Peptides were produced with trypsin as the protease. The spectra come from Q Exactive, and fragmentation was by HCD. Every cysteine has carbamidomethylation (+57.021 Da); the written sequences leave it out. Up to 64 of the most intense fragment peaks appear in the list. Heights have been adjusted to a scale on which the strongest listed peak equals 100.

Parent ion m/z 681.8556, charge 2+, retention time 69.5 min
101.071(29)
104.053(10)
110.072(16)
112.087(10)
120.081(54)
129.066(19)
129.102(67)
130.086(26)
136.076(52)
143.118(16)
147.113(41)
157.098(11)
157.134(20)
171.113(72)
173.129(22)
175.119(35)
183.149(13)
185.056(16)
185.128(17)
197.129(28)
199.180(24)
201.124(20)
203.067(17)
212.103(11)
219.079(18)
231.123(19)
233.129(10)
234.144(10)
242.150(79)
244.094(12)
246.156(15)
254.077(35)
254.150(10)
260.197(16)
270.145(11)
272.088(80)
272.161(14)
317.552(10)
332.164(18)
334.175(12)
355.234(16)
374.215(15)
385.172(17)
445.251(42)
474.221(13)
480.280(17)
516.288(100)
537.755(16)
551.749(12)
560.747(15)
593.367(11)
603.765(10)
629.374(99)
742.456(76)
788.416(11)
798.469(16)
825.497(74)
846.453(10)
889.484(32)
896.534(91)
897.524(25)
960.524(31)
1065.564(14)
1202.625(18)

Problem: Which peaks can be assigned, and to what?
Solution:
175.119 → y1
246.156 → y2
374.215 → y3
445.251 → y4
516.288 → y5
629.374 → y6
742.456 → y7
889.484 → y8
960.524 → y9
203.067 → b2
474.221 → b5
825.497 → y8-CH4SO
896.534 → y9-CH4SO
185.056 → b2-H2O
272.088 → b3-H2O
385.172 → b4-H2O
254.150 → SLA-H2O internal
272.161 → SLA internal
332.164 → LAM(ox) internal
101.071 → Imm-Q
104.053 → Imm-M
112.087 → Imm-R-NH3

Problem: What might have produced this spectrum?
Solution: DSSLAM(ox)LLAAQAR (prob. 0.99)

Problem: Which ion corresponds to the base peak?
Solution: The signal at m/z 516.288 is annotated y5: the last 5 residues (AAQAR), charge 1+.

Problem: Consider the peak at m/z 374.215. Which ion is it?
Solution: m/z 374.215 is y3: the last 3 residues (QAR), charge 1+.

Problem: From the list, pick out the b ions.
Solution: b2 and b5.

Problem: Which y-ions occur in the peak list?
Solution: y1, y2, y3, y4, y5, y6, y7, y8 and y9.